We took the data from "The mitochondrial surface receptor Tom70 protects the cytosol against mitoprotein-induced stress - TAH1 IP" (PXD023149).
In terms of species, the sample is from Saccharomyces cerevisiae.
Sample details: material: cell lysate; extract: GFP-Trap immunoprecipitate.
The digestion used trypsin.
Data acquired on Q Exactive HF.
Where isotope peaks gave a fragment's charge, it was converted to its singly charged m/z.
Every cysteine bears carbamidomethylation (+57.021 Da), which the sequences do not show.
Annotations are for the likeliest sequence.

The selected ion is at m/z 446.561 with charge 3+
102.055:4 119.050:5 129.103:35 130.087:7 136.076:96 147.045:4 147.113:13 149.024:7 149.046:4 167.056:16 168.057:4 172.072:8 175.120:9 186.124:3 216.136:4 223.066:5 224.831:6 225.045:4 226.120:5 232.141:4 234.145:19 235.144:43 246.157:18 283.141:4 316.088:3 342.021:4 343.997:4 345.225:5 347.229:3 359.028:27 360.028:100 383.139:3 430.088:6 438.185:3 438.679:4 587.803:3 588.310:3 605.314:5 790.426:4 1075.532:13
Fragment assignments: y1 +K at 147.113, y2 +S at 234.145, y3 +I at 347.229, y5 +EE at 605.314, y7 +GK at 790.426, y10 +GNN at 1075.532, y11^2+ +V at 587.803, y1-H2O at 129.103, y1-NH3 at 130.087, y2-H2O at 216.136, a2 at 235.144, GN internal at 172.072, GK internal at 186.124, Imm-E at 102.055, Imm-Y at 136.076
Possible sequences:
* YVGNNGKEEISK [near certain]
Calculated mass: 1336.6623 Da | Share of listed intensity explained: 50% | Backbone bonds with an ion: 7 of 11 | Taxon: Saccharomyces cerevisiae